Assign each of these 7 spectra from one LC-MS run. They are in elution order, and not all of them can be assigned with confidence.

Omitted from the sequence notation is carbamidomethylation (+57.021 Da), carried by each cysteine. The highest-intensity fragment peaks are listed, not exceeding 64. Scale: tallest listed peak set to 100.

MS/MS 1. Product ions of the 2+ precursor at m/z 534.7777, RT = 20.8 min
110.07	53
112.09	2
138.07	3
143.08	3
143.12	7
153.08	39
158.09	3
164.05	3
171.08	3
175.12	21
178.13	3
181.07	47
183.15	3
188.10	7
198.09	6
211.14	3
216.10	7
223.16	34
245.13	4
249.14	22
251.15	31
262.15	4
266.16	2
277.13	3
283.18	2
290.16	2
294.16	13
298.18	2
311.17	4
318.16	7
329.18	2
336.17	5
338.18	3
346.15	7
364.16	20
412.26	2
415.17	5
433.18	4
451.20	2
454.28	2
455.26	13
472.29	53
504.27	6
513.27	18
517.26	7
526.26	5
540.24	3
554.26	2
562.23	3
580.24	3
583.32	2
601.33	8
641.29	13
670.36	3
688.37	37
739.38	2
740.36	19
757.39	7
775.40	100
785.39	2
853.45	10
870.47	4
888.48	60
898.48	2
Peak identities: 110.07 Imm-H, 112.09 Imm-R-NH3, 153.08 a1, 158.09 y1-NH3, 175.12 y1, 181.07 b1, 183.15 PL-CO internal, 211.14 PL internal, 245.13 y2-NH3, 262.15 y2, 266.16 a2, 294.16 b2, 298.18 PLS internal, 454.28 y4-H2O, 455.26 y4-NH3, 472.29 y4, 526.26 p-NH3++, 583.32 y5-H2O, 601.33 y5, 670.36 y6-H2O, 688.37 y6, 757.39 y7-H2O, 775.40 y7, 870.47 y8-H2O, 888.48 y8
Rank 1: [+43.0058]-HLSSEPLSR (secure)
Elemental formula: C44H73N15O16 | From protein: NADH-ubiquinone oxidoreductase chain 4 (MT-ND4, P03905) | Protein's organism: Homo sapiens

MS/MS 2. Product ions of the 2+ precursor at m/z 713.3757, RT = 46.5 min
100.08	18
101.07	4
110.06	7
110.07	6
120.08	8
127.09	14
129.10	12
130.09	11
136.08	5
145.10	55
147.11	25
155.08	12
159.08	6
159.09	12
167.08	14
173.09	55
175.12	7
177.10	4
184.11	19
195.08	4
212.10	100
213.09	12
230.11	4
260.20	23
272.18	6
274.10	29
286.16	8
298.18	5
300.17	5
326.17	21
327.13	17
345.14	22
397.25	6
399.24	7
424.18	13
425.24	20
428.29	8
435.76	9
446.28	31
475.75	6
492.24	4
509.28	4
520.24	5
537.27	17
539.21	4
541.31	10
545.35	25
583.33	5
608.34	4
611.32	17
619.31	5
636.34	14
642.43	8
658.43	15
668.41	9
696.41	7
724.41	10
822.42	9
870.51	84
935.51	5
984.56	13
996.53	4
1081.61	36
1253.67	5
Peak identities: 129.10 y1-H2O, 130.09 y1-NH3, 145.10 a2, 147.11 y1, 155.08 b2-H2O, 159.08 TG internal, 159.09 Imm-W, 173.09 b2, 212.10 b3-H2O, 213.09 N[+0.9840]P internal, 230.11 b3, 260.20 y2, 272.18 WL-CO internal, 274.10 TGN[+0.9840] internal, 286.16 VW internal, 300.17 WL internal, 326.17 PDI internal, 327.13 b4-H2O, 345.14 b4, 399.24 IVW internal, 424.18 b5-H2O, 425.24 PDIV internal, 435.76 y7++, 446.28 y3, 537.27 PNPDI internal, 539.21 b6-NH3, 541.31 y9++, 545.35 y4, 611.32 PDIVW internal, 636.34 PNPDIV internal, 658.43 y5, 724.41 PDIVWL internal, 870.51 y7, 984.56 y8, 1081.61 y9, 1253.67 y11
Rank 1: ATGN[+0.9840]PNPDIVWLK (secure)
Elemental formula: C65H100N16O20 | From protein: Titin (TTN, Q8WZ42) | Protein's organism: Homo sapiens

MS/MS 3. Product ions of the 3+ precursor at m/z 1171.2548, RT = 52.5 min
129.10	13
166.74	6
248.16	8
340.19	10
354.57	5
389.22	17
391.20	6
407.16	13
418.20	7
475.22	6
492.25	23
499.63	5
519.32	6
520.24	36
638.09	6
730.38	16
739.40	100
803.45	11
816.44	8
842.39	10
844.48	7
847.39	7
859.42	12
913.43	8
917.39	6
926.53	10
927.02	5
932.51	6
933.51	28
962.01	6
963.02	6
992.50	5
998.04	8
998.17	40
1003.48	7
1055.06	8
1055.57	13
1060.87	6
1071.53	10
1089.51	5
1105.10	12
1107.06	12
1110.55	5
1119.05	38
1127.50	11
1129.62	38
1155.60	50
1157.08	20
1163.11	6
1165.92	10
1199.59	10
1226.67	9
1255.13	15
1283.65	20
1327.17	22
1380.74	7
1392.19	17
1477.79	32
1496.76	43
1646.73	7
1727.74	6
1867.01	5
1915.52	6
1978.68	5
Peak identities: 129.10 y1-H2O, 248.16 y2, 340.19 EPL internal, 389.22 PYK internal, 391.20 b4, 492.25 a5, 519.32 y5, 520.24 b5, 730.38 b7, 739.40 y15++, 803.45 y16++, 844.48 y8, 859.42 b8, 933.51 y18++, 1003.48 b10, 1129.62 y11, 1157.08 y22++, 1199.59 b12, 1226.67 y12, 1255.13 y24++, 1283.65 y25++, 1327.17 y26++, 1380.74 y14, 1477.79 y15, 1496.76 y29++, 1646.73 b16
Rank 1: YGIGEPLESGPVTACN[+0.9840]PYKPPGPPSTPEVSAITK (probable)
Elemental formula: C157H243N37O52S | From protein: Titin (TTN, Q8WZ42) | Protein's organism: Homo sapiens

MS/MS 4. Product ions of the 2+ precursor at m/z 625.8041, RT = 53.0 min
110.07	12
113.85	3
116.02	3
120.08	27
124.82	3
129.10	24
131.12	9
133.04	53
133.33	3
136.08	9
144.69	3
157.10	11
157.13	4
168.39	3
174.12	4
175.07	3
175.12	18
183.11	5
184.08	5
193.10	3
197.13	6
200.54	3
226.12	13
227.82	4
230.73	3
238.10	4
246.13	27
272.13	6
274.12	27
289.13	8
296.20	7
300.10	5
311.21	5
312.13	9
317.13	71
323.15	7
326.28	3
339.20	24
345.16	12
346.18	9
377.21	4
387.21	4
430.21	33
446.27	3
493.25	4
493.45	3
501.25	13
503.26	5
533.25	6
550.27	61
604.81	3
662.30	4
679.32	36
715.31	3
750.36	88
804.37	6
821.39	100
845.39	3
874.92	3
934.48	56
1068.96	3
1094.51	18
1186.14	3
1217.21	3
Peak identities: 120.08 Imm-F, 129.10 a1, 133.04 Imm-C(cam), 157.10 b1, 175.12 y1, 246.13 CL-CO internal, 272.13 y2-NH3, 274.12 CL internal, 289.13 a2, 317.13 b2, 345.16 CLA internal, 346.18 y3, 430.21 b3, 493.25 y4, 501.25 b4, 533.25 y5-NH3, 550.27 y5, 662.30 y6-NH3, 679.32 y6, 750.36 y7, 804.37 y8-NH3, 821.39 y8, 934.48 y9, 1094.51 y10
Rank 1: [+43.0058]-LCLAAEGFGNR (secure)
Elemental formula: C52H83N17O17S

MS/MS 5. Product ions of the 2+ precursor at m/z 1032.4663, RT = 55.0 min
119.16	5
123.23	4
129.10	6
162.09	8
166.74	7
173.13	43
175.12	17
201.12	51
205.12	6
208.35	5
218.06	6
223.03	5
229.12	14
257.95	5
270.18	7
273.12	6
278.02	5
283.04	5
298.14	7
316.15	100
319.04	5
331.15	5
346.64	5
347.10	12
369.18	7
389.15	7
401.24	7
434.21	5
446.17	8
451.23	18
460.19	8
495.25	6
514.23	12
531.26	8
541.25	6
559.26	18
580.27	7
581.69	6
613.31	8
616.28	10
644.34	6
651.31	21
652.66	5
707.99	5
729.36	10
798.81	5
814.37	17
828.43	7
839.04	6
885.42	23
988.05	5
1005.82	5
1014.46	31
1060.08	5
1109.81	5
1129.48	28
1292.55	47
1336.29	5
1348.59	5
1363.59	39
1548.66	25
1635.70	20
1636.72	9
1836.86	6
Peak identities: 173.13 a2, 175.12 y1, 201.12 b2, 229.12 DL internal, 273.12 SGQ internal, 298.14 b3-H2O, 316.15 b3, 434.21 y3-NH3, 451.23 y3, 580.27 y4, 651.31 y5, 814.37 y6, 885.42 y7, 1014.46 y8, 1129.48 y9, 1292.55 y10, 1363.59 y11, 1548.66 y13, 1635.70 y14
Rank 1: TVDLSGQAYDEAYAEFQ[+0.9840]R (secure)
Elemental formula: C90H130N22O34 | From protein: Myomesin-1 (MYOM1, P52179) | Protein's organism: Homo sapiens

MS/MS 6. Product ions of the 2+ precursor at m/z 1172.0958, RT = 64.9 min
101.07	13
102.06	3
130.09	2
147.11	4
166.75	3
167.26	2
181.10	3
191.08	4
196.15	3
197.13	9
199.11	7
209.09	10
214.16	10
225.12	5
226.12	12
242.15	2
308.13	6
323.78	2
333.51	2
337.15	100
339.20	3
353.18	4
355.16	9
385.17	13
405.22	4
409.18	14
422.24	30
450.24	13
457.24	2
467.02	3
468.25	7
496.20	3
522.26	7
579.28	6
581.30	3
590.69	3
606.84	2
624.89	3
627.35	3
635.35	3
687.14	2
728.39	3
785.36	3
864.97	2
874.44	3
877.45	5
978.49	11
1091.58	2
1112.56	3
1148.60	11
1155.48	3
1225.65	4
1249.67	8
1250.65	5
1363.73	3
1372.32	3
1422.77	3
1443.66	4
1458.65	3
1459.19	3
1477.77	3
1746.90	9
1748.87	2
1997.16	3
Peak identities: 101.07 Imm-Q, 102.06 a1, 130.09 y1-NH3, 147.11 y1, 199.11 a2, 209.09 b2-H2O, 214.16 QI-CO internal, 226.12 PQ internal, 242.15 QI internal, 337.15 b3-H2O, 339.20 PQI internal, 355.16 b3, 385.17 PTAD internal, 450.24 b4-H2O, 468.25 b4, 579.28 b5-H2O, 877.45 y7, 978.49 y8, 1091.58 y9, 1148.60 y10, 1477.77 y13, 1746.90 y16
Rank 1: EPQIEPTADLTGITN[+0.9840]QLITCK (uncertain) or EPQIEPTADLTGITNQ[+0.9840]LITCK (uncertain)
From protein: Titin (TTN, Q8WZ42) | Protein's organism: Homo sapiens

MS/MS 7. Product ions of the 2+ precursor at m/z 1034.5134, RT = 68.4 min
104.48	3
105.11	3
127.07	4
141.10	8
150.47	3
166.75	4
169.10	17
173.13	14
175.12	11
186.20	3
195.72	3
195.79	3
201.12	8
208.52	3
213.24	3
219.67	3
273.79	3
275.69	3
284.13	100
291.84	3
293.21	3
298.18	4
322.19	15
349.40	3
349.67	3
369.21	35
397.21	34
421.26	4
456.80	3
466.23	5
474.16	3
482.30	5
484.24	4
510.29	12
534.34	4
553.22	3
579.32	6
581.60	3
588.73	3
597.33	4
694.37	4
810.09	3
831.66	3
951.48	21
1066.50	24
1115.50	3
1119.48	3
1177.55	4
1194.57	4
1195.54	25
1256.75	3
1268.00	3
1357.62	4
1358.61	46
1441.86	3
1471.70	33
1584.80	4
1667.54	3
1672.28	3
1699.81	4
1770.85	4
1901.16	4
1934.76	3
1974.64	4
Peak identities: 141.10 PA-CO internal, 169.10 PA internal, 173.13 a2, 175.12 y1, 201.12 b2, 284.13 PAD internal, 298.18 b3, 322.19 y2, 369.21 b4, 397.21 LPAD internal, 421.26 y3, 466.23 b5-H2O, 484.24 b5, 510.29 PADIL internal, 534.34 y4, 579.32 b6-H2O, 597.33 b6, 694.37 y5, 951.48 y7, 1066.50 y8, 1177.55 y9-H2O, 1195.54 y9, 1357.62 b12-NH3, 1358.61 y10, 1471.70 y11, 1699.81 y13, 1770.85 y14
Rank 1: SLPADILYEDQQ[+0.9840]CLVFR (uncertain) or SLPADILYEDQ[+0.9840]QCLVFR (uncertain)
From protein: Adenosine 5'-monophosphoramidase HINT2 (HINT2, Q9BX68) | Protein's organism: Homo sapiens

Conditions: Species: Homo sapiens. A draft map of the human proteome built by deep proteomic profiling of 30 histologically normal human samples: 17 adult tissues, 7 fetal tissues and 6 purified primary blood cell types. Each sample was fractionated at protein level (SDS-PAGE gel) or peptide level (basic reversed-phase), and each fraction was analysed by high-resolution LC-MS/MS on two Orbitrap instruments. Sample details: clinical group: histologically normal; time: adult; material: heart; extract: basic reversed-phase peptide fractionation; method: basic reversed-phase fractionation, LTQ Orbitrap Velos; fraction: 26. The peptides come from proteins digested with trypsin. Fragmentation = HCD.